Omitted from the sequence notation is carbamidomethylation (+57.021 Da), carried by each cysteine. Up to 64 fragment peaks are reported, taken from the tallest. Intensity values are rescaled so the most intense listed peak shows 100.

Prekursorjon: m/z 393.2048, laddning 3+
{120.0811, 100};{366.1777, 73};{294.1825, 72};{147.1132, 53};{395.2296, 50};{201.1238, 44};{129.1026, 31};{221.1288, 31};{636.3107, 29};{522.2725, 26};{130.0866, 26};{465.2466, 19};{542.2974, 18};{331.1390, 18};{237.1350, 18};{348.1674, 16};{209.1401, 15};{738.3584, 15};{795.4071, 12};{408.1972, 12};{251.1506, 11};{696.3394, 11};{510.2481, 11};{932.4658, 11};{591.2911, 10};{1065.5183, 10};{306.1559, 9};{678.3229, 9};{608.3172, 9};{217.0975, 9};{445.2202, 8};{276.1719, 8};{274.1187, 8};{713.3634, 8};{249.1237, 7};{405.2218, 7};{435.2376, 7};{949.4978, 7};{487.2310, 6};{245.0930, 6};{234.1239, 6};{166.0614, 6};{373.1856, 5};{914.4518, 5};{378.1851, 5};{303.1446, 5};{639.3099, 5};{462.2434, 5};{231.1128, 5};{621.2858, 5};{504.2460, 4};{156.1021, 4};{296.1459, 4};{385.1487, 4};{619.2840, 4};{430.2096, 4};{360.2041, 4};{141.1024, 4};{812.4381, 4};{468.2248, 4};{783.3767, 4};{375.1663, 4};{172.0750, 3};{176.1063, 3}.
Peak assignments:
147.1132: y1
294.1825: y2
395.2296: y3
542.2974: y4
713.3634: y6
812.4381: y7
949.4978: y8
366.1777: b3
465.2466: b4
522.2725: b5
636.3107: b6
783.3767: b7
129.1026: y1-H2O
130.0866: y1-NH3
276.1719: y2-H2O
639.3099: y5-NH3
696.3394: y6-NH3
795.4071: y7-NH3
932.4658: y8-NH3
348.1674: b3-H2O
619.2840: b6-NH3
201.1238: a2
608.3172: a6
209.1401: internal-HV-CO
221.1288: internal-FT-CO
231.1128: internal-FT-H2O
237.1350: internal-HV
249.1237: internal-FT
251.1506: internal-IH
408.1972: internal-HVGN
120.0811: immonium F
Best hit: DIHVGNFTFK (firm)
Modified residues: none | Calculated monoisotopic mass: 1176.5928 Da | Precursor mass error: -0.2 ppm | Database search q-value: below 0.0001 | Measured neutral mass: 1176.593 Da | Order not shown by the fragments: D1-I2

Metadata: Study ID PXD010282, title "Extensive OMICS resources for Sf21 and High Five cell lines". Species in the dataset: Spodoptera frugiperda and Trichoplusia ni. Sample conditions: strain: High Five; material: cells; extract: tryptic peptides, high pH reversed-phase prefractionated; method: MaxQuant Andromeda peak list, HCD FTMS. Protease for the digest: trypsin. The software merged each recognised isotope cluster into one peak at charge 1.